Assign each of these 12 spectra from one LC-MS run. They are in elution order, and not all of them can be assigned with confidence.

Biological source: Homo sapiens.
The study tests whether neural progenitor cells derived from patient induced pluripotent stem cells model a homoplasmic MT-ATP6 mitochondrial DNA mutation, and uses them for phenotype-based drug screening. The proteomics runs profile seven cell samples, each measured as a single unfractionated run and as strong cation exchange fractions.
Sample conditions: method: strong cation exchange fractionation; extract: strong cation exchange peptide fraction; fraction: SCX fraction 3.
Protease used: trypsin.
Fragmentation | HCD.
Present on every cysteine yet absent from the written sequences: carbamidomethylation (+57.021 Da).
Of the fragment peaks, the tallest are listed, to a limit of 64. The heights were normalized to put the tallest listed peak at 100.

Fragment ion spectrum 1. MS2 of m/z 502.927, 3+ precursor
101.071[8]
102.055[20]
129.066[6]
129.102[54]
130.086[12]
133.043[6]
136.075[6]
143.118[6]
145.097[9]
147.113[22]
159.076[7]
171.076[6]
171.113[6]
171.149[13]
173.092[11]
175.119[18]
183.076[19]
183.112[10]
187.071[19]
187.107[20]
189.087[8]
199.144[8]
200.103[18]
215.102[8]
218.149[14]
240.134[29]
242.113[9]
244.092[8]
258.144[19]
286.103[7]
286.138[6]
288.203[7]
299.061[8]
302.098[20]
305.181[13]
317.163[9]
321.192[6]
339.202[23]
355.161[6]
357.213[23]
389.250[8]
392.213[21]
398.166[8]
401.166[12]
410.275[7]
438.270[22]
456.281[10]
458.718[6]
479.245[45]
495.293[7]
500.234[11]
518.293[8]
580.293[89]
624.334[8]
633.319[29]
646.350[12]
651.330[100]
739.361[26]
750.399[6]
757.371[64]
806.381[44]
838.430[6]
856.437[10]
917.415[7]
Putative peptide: EKVVGEDVATSSSAK, probability 0.99
Mods: none
Source protein: Histone-lysine N-methyltransferase 2A (KMT2A, Q03164)
Measured neutral mass: 1505.759 Da
Order not fixed by the main ion series: E1-K2, G5-D7
Assigned peaks:
147.113	y(1)
218.149	y(2)
305.181	y(3)
392.213	y(4)
479.245	y(5)
580.293	y(6)
651.330	y(7)
750.399	y(8)
258.144	b(2)
357.213	b(3)
456.281	b(4)
757.371	b(7)
856.437	b(8)
129.102	y(1)-H2O
130.086	y(1)-NH3
633.319	y(7)-H2O
317.163	y(7)-H2O^2+
240.134	b(2)-H2O
339.202	b(3)-H2O
438.270	b(4)-H2O
495.293	b(5)-H2O
624.334	b(6)-H2O
739.361	b(7)-H2O
838.430	b(8)-H2O
102.055	a(1)
143.118	int(VA-CO)
145.097	int(AT-CO)
159.076	int(SA)
171.076	int(TS-H2O)
171.113	int(VA)
171.149	int(VV-CO)
173.092	int(AT)
187.071	int(GE)
187.107	int(DV-CO)
189.087	int(TS)
199.144	int(VV)
215.102	int(DV)
286.138	int(VGE)
302.098	int(GED)
401.166	int(VGED)

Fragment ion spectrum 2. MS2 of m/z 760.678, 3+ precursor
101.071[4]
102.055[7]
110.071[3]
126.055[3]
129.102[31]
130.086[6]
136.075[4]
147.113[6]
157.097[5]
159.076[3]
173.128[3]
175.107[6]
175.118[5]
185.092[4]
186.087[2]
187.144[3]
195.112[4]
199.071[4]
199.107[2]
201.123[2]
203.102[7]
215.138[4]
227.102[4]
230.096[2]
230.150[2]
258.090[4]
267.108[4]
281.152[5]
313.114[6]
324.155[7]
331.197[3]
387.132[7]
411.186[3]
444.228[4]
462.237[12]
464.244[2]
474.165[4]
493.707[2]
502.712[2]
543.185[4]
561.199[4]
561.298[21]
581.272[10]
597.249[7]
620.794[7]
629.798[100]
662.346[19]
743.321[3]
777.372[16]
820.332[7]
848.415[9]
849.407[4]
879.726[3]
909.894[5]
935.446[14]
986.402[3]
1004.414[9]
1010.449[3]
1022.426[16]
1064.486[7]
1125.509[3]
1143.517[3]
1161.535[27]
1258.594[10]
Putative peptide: TTKMPCESSPPESADTPTSTR, probability 0.99
Mods: only the fixed ones
Source protein: Proliferation marker protein Ki-67 (MKI67, P46013)
Measured neutral mass: 2279.012 Da
Order not fixed by the main ion series: P5-S9, T18-T20
Assigned peaks:
175.118	y(1)
464.244	y(4)
561.298	y(5)
281.152	y(5)^2+
662.346	y(6)
777.372	y(7)
848.415	y(8)
935.446	y(9)
1064.486	y(10)
1161.535	y(11)
581.272	y(11)^2+
1258.594	y(12)
629.798	y(12)^2+
909.894	y(17)^2+
203.102	b(2)
331.197	b(3)
462.237	b(4)
1022.426	b(9)
1143.517	y(11)-H2O
620.794	y(12)-H2O^2+
185.092	b(2)-H2O
157.097	b(3)-H2O^2+
444.228	b(4)-H2O
1004.414	b(9)-H2O
502.712	b(9)-H2O^2+
743.321	b(14)-H2O^2+
175.107	a(2)
159.076	int(SA)
195.112	int(PP)
199.107	int(TP)
227.102	int(PE)
230.096	int(PC-CO)
230.150	int(TK)
258.090	int(PC)
324.155	int(PPE)
387.132	int(PCE)
411.186	int(SPPE)
474.165	int(PCES)
561.199	int(PCESS)
597.249	int(PPESAD)
102.055	imm. E

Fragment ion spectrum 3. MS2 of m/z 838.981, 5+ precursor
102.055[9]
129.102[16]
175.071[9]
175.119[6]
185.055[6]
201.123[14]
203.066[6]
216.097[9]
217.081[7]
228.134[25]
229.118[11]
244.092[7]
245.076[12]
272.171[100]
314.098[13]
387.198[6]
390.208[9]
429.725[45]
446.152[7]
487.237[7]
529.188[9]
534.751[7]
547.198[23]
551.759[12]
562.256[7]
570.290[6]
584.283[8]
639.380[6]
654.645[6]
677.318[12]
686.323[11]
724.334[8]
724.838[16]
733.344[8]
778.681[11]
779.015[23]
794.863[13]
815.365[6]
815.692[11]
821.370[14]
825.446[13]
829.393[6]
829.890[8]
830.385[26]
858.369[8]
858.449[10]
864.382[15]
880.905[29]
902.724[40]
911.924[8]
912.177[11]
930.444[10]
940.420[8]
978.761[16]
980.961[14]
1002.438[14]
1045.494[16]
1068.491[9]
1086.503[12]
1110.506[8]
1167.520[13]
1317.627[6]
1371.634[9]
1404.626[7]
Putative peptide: DSENTPVKGGTVADLDEQDEETVTAGGKEDEDPAKGDQSR with an M+1 precursor, probability 0.90
Mods: none
Source protein: SWI/SNF complex subunit SMARCC1 (SMARCC1, Q92922)
Measured neutral mass: 4189.869 Da (M+1 peak)
Order not fixed by the main ion series: D1-S2, E3-N4, P6-T11, D19-E21, G26-D30, P33-K35, G36-D37, Q38-S39
Assigned peaks:
175.119	y(1)
390.208	y(3)
562.256	y(5)
858.449	y(8)
429.725	y(8)^2+
487.237	y(9)^2+
551.759	y(10)^2+
794.863	y(15)^2+
830.385	y(16)^2+
880.905	y(17)^2+
930.444	y(18)^2+
980.961	y(19)^2+
1167.520	y(22)^2+
778.681	y(22)^3+
821.370	y(23)^3+
864.382	y(24)^3+
902.724	y(25)^3+
940.420	y(26)^3+
978.761	y(27)^3+
1002.438	y(28)^3+
203.066	b(2)
446.152	b(4)
547.198	b(5)
1086.503	b(11)
1371.634	b(14)
686.323	b(14)^2+
185.055	b(2)-H2O
314.098	b(3)-H2O
529.188	b(5)-H2O
1068.491	b(11)-H2O
534.751	b(11)-H2O^2+
584.283	b(12)-H2O^2+
677.318	b(14)-H2O^2+
175.071	a(2)
201.123	int(TV)
216.097	int(NT)
217.081	int(SE)
229.118	int(DL)
244.092	int(EN)
245.076	int(DE)
102.055	imm. E
779.015	y(22)^3+ M+1

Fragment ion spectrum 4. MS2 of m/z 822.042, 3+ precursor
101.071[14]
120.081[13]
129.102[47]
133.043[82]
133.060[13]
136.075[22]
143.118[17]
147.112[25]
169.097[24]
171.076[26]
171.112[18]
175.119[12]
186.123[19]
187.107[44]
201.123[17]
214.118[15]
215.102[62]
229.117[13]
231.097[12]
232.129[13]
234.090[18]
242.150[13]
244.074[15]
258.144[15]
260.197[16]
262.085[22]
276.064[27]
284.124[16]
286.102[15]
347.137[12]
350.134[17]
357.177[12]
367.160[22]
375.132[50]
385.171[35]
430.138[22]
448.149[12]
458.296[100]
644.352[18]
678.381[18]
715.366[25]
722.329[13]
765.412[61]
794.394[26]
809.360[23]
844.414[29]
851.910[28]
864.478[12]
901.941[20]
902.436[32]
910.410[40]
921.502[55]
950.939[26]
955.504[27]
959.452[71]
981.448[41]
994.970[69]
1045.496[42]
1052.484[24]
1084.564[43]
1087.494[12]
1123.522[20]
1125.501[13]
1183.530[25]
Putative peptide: VDCTANTN[+0.9840]TCNKYGVSGYPTLK, probability 0.80 / VDCTAN[+0.9840]TNTCNKYGVSGYPTLK, probability 0.15
Same sequence; the site is what is uncertain.
Source protein: Protein disulfide-isomerase A3 (PDIA3, P30101)
Measured neutral mass: 2463.104 Da
Assigned peaks for the first candidate:
147.112	y(1)
260.197	y(2)
458.296	y(4)
678.381	y(6)
765.412	y(7)
864.478	y(8)
921.502	y(9)
1084.564	y(10)
794.394	y(14)^2+
851.910	y(15)^2+
902.436	y(16)^2+
959.452	y(17)^2+
994.970	y(18)^2+
1045.496	y(19)^2+
1125.501	y(20)^2+
215.102	b(2)
375.132	b(3)
129.102	y(1)-H2O
950.939	y(17)-NH3^2+
187.107	a(2)
347.137	a(3)
234.090	int(CT-CO)
244.074	int(CT-H2O)
262.085	int(CT)
276.064	int(DC)
448.149	int(DCTA)
133.043	imm. C(cam)
136.075	imm. Y

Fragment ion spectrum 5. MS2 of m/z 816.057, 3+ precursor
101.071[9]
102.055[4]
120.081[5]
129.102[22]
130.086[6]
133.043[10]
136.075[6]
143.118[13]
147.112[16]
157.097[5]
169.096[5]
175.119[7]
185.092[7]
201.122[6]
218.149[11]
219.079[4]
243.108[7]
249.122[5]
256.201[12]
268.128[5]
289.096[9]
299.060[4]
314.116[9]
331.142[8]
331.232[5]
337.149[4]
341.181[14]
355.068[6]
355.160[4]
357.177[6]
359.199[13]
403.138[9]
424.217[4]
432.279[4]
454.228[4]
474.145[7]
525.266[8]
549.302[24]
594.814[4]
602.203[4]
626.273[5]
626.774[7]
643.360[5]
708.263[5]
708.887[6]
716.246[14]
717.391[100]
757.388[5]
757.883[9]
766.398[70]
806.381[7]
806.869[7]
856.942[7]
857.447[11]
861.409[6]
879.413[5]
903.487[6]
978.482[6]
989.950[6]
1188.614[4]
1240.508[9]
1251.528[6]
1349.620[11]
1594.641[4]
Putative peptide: CVACQNPDKPSPSTSVPAPASFK with an M+1 precursor, probability 0.90
Mods: only the fixed ones
Source protein: E3 SUMO-protein ligase RanBP2 (RANBP2, P49792)
Measured neutral mass: 2445.149 Da (M+1 peak)
Order not fixed by the main ion series: C1-A3, C4-N6, P7-S11, P12-T14, S15-V16, P17-A18, P19-F22
Assigned peaks:
147.112	y(1)
549.302	y(5)
717.391	y(7)
359.199	y(7)^2+
903.487	y(9)
1188.614	y(12)
594.814	y(12)^2+
856.942	y(17)^2+
331.142	b(3)
129.102	y(1)-H2O
130.086	y(1)-NH3
602.203	b(5)-NH3
716.246	b(6)-NH3
1240.508	b(11)-NH3
133.043	a(1)
341.181	int(PDK)
403.138	int(CQN)
424.217	int(PAPAS)
525.266	int(PDKPS)
101.071	imm. Q
120.081	imm. F
857.447	y(17)^2+ M+1

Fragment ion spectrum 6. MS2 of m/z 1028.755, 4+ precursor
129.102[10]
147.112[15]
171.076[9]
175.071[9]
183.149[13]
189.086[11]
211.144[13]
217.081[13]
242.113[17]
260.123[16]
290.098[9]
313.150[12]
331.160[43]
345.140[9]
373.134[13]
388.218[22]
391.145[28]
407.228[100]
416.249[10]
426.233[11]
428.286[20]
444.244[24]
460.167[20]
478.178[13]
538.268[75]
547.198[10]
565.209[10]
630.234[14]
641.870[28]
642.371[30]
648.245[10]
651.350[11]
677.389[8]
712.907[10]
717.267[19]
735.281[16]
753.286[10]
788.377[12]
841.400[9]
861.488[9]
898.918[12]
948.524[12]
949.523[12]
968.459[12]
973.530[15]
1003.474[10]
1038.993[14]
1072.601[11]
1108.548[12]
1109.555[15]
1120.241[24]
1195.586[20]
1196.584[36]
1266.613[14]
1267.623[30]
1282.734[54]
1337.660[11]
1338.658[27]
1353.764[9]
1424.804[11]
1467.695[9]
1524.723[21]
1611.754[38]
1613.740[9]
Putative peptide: SSDTSSTSPLNSSASQEELHQDEGLVAAPIVSNSEKPIAK with an M+1 precursor, probability 0.90
Mods: none
Source protein: Zinc finger protein 318 (ZNF318, Q5VUA4)
Measured neutral mass: 4110.991 Da (M+1 peak)
Order not fixed by the main ion series: T7-S8, P9-V26, P29-I30, S32-K36, P37-A39
Assigned peaks:
147.112	y(1)
428.286	y(4)
973.530	y(9)
1072.601	y(10)
1282.734	y(12)
641.870	y(12)^2+
1353.764	y(13)
677.389	y(13)^2+
1424.804	y(14)
712.907	y(14)^2+
1120.241	y(32)^3+
175.071	b(2)
290.098	b(3)
391.145	b(4)
478.178	b(5)
565.209	b(6)
753.286	b(8)
129.102	y(1)-H2O
373.134	b(4)-H2O
460.167	b(5)-H2O
547.198	b(6)-H2O
648.245	b(7)-H2O
735.281	b(8)-H2O
345.140	int(SQE)
642.371	y(12)^2+ M+1
Probably co-isolated: STAALSGEAASCSPIIMPYK (2+, m/z 1027.50): b(2) 189.086, b(3) 260.123, b(4) 331.160, y(3) 407.228, b(5) 444.244, y(4) 538.268, y(5) 651.350, b(9) 788.377, y(7) 861.488, y(8) 948.524, y(9) 1108.548, y(10) 1195.586, y(11) 1266.613, y(12) 1337.660

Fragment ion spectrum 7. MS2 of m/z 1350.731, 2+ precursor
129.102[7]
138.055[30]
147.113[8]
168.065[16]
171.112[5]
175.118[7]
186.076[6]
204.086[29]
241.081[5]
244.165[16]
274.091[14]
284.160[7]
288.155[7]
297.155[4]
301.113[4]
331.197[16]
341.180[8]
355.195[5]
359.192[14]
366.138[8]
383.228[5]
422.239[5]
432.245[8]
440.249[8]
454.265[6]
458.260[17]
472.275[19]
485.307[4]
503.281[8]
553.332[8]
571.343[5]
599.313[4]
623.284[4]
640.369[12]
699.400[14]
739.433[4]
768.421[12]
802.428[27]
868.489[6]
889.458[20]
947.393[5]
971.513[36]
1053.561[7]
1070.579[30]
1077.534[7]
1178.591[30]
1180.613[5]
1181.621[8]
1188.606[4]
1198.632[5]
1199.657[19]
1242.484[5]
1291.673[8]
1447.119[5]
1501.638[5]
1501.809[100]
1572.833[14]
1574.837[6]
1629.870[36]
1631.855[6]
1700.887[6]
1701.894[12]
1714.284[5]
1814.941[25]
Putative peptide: ISTVAVQSVNAGAPLITSTSPTTATSPK with an M+1 precursor, probability 0.90
Mods: none
Source protein: ETS-related transcription factor Elf-2 (ELF2, Q15723)
Measured neutral mass: 2699.447 Da (M+1 peak)
Order not fixed by the main ion series: I1-A5, S8-V9, P14-L15, S18-T19, P21-T23
Assigned peaks:
147.113	y(1)
244.165	y(2)
331.197	y(3)
432.245	y(4)
503.281	y(5)
802.428	y(8)
889.458	y(9)
1077.534	y(11)
1178.591	y(12)
1291.673	y(13)
1501.809	y(15)
1572.833	y(16)
1629.870	y(17)
1700.887	y(18)
1814.941	y(19)
472.275	b(5)
571.343	b(6)
699.400	b(7)
1070.579	b(11)
1198.632	b(13)
129.102	y(1)-H2O
284.160	b(3)-H2O
383.228	b(4)-H2O
454.265	b(5)-H2O
553.332	b(6)-H2O
768.421	b(8)-H2O
1053.561	b(11)-NH3
1180.613	b(13)-H2O
1181.621	b(13)-NH3
171.112	int(VA)
288.155	int(STV)
297.155	int(AGAP)
359.192	int(STVA)
1701.894	y(18) M+1

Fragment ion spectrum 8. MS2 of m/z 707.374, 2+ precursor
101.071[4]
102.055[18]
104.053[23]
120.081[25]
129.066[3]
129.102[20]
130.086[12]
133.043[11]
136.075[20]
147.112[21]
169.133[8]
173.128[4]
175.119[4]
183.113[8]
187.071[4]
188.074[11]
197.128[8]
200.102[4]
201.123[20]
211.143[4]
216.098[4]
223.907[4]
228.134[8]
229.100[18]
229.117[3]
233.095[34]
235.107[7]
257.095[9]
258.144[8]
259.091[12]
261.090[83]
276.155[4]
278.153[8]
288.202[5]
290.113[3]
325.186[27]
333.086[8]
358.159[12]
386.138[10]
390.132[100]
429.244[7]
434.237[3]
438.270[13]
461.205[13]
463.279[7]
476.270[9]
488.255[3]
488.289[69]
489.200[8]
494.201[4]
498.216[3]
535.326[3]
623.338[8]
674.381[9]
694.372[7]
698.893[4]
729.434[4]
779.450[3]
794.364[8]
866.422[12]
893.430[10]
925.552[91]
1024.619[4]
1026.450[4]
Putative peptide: MEEVPVQIPIMK, probability 0.99
Mods: none
Source protein: Dachshund homolog 2 (DACH2, Q96NX9)
Measured neutral mass: 1412.733 Da
Order not fixed by the main ion series: M1-E2, P5-V6, Q7-I8, P9-I10
Assigned peaks:
147.112	y(1)
278.153	y(2)
488.289	y(4)
729.434	y(6)
925.552	y(8)
463.279	y(8)^2+
1024.619	y(9)
261.090	b(2)
390.132	b(3)
489.200	b(4)
129.102	y(1)-H2O
130.086	y(1)-NH3
233.095	a(2)
461.205	a(4)
169.133	int(VP-CO)
197.128	int(VP)
201.123	int(EV-CO)
211.143	int(IP)
228.134	int(VQ)
229.117	int(EV)
259.091	int(EE)
325.186	int(PVQ)
358.159	int(EEV)
438.270	int(PVQI)
535.326	int(PVQIP)
101.071	imm. Q
102.055	imm. E
104.053	imm. M

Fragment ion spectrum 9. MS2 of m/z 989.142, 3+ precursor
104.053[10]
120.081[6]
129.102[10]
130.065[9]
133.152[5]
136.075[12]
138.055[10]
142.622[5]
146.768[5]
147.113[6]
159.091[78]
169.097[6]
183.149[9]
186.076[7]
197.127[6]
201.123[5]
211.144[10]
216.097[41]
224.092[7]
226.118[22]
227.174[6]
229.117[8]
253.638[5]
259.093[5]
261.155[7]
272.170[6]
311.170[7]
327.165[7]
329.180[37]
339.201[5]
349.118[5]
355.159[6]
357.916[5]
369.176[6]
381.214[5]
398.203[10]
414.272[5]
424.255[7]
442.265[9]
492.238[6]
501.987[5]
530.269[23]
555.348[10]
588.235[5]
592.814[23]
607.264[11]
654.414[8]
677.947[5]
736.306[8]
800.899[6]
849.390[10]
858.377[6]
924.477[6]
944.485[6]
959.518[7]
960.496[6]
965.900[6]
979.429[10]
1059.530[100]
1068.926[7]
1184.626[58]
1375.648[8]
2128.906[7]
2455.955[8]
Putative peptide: SQLLLVNSTQDNNYGCVPLLEDSETR, probability 0.90
Mods: only the fixed ones
Source protein: TRAF family member-associated NF-kappa-B activator (TANK, Q92844)
Measured neutral mass: 2964.404 Da
Order not fixed by the main ion series: S1-Q2, N7-Y14, G15-V17, P18-L19, S23-R26
Assigned peaks:
492.238	y(4)
607.264	y(5)
736.306	y(6)
849.390	y(7)
1059.530	y(9)
530.269	y(9)^2+
1375.648	y(12)
216.097	b(2)
329.180	b(3)
442.265	b(4)
555.348	b(5)
654.414	b(6)
311.170	b(3)-H2O
424.255	b(4)-H2O
414.272	a(4)
136.075	imm. Y

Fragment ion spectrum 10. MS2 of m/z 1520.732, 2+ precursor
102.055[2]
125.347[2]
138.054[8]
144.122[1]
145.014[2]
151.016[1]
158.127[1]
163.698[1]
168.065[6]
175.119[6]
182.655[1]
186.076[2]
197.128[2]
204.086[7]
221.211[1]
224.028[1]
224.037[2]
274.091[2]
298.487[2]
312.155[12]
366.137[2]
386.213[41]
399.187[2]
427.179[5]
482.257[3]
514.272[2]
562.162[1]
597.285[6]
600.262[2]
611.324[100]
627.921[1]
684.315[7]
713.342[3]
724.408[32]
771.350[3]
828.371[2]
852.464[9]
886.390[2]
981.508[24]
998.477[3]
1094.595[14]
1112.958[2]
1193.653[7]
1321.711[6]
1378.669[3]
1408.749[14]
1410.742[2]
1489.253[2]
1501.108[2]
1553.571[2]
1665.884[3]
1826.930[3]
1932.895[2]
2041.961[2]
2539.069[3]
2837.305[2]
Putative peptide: VADPVDSSN[+0.9840]LDTCGSISQVIEQLPQPNR, probability 0.60 / VADPVDSSNLDTCGSISQVIEQLPQPNR with an M+1 precursor, probability 0.35
The extra dalton could be deamidation or an isotope peak.
Source protein: TP53-binding protein 1 (TP53BP1, Q12888)
Measured neutral mass: 3039.449 Da
Assigned peaks for the first candidate:
175.119	y(1)
386.213	y(3)
514.272	y(4)
611.324	y(5)
724.408	y(6)
852.464	y(7)
981.508	y(8)
1094.595	y(9)
1193.653	y(10)
1321.711	y(11)
1408.749	y(12)
1665.884	y(15)
482.257	b(5)
597.285	b(6)
684.315	b(7)
771.350	b(8)
197.128	int(PV)
312.155	int(DPV)
399.187	int(PVDS)
427.179	int(DPVD)
102.055	imm. E

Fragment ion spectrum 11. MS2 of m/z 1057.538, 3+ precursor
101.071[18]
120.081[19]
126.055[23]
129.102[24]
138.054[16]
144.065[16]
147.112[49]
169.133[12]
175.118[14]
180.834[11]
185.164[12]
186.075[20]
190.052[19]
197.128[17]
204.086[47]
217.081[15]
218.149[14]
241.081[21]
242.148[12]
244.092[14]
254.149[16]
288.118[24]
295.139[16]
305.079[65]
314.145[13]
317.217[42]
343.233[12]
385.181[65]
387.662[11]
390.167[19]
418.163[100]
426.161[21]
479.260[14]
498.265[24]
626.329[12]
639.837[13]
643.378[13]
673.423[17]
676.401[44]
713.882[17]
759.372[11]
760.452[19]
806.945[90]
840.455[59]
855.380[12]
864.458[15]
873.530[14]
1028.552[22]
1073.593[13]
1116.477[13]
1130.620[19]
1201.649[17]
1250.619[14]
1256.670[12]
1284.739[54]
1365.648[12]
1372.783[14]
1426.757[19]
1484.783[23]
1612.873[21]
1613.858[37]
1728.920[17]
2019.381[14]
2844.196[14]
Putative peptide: ANQAIQMACQNLVDPGSSPSQVLSAATIVAK with an M+1 precursor, probability 0.90
Mods: only the fixed ones
Source protein: Talin-2 (TLN2, Q9Y4G6)
Measured neutral mass: 3169.592 Da (M+1 peak)
Order not fixed by the main ion series: A1-Q3, M7-Q10, N11-V13, P15-S18, P19-V22, A25-I28
Assigned peaks:
147.112	y(1)
218.149	y(2)
317.217	y(3)
673.423	y(7)
760.452	y(8)
873.530	y(9)
1284.739	y(13)
1612.873	y(17)
806.945	y(17)^2+
864.458	y(18)^2+
314.145	b(3)
385.181	b(4)
498.265	b(5)
626.329	b(6)
1116.477	b(10)
129.102	y(1)-H2O
101.071	imm. Q

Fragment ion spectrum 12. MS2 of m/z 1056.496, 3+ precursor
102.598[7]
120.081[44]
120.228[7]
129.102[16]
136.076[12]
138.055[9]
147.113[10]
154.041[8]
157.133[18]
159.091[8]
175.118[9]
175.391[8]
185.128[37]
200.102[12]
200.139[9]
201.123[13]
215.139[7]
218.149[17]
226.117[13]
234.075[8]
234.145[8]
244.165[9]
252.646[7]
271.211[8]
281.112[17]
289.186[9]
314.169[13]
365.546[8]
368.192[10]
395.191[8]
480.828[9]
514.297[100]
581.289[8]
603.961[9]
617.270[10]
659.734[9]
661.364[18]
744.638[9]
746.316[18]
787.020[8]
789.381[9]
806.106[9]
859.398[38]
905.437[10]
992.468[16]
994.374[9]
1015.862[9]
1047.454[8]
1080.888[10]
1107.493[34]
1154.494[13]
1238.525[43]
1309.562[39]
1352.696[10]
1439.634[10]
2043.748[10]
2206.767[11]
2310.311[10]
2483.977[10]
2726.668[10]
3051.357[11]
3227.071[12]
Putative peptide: ALESSEELLETANQTLQAMDSEDFPQAAK with an M+1 precursor, probability 0.90
Mods: none
Source protein: Fibronectin type III and SPRY domain-containing protein 1 (FSD1, Q9BTV5)
Measured neutral mass: 3166.466 Da (M+1 peak)
Order not fixed by the main ion series: A1-L2, S4-E6, L9-Q17, E22-D23, P25-Q26
Assigned peaks:
147.113	y(1)
218.149	y(2)
289.186	y(3)
514.297	y(5)
661.364	y(6)
905.437	y(8)
992.468	y(9)
1107.493	y(10)
1238.525	y(11)
1309.562	y(12)
185.128	b(2)
314.169	b(3)
617.270	b(6)
746.316	b(7)
859.398	b(8)
129.102	y(1)-H2O
200.139	y(2)-H2O
201.123	y(2)-NH3
157.133	a(2)
200.102	int(QA)
215.139	int(TL)
226.117	int(PQ)
368.192	int(PQAA)
120.081	imm. F